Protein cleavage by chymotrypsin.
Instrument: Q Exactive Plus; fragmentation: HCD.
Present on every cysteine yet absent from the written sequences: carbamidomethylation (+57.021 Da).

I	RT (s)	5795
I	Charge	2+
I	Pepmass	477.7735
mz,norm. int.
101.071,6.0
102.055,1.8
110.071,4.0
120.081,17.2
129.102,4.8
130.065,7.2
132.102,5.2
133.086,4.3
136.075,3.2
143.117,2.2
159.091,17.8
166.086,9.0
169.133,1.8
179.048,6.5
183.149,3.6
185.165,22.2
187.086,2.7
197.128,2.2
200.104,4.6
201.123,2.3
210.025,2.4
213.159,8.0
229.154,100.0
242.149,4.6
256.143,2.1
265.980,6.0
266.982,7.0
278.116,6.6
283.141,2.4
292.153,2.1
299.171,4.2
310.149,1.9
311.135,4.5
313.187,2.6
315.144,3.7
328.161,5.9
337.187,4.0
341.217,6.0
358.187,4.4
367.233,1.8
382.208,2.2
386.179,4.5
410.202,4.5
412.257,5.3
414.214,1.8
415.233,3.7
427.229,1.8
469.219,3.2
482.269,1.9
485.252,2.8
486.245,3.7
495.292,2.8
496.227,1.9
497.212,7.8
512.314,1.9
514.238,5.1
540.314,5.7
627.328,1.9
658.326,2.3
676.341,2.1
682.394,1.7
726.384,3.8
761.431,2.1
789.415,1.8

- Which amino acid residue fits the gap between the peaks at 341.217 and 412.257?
  The separation is 71.040, consistent with alanine (A) at residue mass 71.037.

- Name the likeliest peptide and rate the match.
  1) VLQAGAWPL, secure

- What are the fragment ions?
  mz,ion
101.071,immonium Q
132.102,y1
159.091,immonium W
185.165,a2
200.104,internal QA
213.159,b2
229.154,y2
242.149,internal LQ
313.187,internal LQA
315.144,internal GAW
328.161,internal QAGA
341.217,b3
386.179,internal AGAW
412.257,b4
415.233,y3
512.314,a6
540.314,b6

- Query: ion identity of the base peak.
  The ion y2 accounts for m/z 229.154: the last 2 residues (PL), charge 1+.

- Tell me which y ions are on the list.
  y1, y2 and y3.

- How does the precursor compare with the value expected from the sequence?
  Error in ppm: -1.1 (calculated m/z 477.7740).

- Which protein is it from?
  Cullin-2 (CUL2, Q13617), residues 511 to 519.